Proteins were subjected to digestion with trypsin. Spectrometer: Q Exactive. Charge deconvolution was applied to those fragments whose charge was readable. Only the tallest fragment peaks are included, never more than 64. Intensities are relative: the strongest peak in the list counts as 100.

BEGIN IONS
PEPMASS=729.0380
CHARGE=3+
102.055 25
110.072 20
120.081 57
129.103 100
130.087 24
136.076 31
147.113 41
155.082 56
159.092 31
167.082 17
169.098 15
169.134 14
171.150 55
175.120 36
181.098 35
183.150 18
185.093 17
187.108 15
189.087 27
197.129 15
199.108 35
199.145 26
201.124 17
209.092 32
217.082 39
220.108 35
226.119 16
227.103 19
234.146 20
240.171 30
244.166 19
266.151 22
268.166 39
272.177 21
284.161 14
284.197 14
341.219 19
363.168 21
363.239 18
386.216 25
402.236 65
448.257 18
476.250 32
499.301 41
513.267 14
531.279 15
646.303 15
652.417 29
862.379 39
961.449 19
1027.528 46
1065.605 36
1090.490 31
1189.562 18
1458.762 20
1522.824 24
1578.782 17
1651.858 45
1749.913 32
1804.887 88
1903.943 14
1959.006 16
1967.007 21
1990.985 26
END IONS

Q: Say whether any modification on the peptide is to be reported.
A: None to report.

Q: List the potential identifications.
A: EPPGLIFNKVEVSEDEPASK (confidence 0.99)

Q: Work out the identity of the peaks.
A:
| m/z | ion |
|---|---|
| 147.11 | y1 |
| 234.15 | y2 |
| 402.24 | y4 |
| 531.28 | y5 |
| 646.30 | y6 |
| 862.38 | y8 |
| 961.45 | y9 |
| 1090.49 | y10 |
| 1189.56 | y11 |
| 1578.78 | y14 |
| 1959.01 | y18 |
| 227.10 | b2 |
| 129.10 | y1-H2O |
| 130.09 | y1-NH3 |
| 513.27 | y5-H2O |
| 209.09 | b2-H2O |
| 363.17 | b4-H2O |
| 476.25 | b5-H2O |
| 102.06 | a1 |
| 199.11 | a2 |
| 268.17 | PGL internal |
| 284.20 | GLI internal |
| 120.08 | imm(F) |

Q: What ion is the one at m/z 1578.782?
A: For m/z 1578.782, the assignment is y14: the last 14 residues (FNKVEVSEDEPASK), charge 1+.